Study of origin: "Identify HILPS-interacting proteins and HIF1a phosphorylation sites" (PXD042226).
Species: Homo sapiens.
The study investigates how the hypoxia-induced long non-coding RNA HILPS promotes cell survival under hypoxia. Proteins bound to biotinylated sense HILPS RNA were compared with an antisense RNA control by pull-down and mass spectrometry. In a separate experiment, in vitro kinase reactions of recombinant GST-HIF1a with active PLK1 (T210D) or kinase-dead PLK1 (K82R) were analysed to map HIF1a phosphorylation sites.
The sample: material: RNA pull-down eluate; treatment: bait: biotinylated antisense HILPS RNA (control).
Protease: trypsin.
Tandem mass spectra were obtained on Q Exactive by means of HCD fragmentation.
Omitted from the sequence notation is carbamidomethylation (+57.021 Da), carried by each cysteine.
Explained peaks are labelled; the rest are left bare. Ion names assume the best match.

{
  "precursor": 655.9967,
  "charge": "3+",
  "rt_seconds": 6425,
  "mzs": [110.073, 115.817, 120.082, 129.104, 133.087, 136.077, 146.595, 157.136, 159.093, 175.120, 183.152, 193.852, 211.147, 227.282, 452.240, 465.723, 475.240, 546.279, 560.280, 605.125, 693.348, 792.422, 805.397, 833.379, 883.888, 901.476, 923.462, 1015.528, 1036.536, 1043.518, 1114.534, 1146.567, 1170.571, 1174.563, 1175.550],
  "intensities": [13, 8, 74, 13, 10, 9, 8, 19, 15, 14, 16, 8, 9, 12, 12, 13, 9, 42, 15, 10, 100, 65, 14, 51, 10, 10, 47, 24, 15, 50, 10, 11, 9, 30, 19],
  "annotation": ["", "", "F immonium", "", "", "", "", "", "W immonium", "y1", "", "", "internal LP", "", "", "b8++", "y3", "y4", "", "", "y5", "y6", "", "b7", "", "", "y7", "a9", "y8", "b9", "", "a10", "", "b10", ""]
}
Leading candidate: DFN(deam)REGLPLMVFANWR (confidence 90%)
Modifications: deamidation on N3
Share of listed intensity explained: 72%
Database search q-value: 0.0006
Organism: Homo sapiens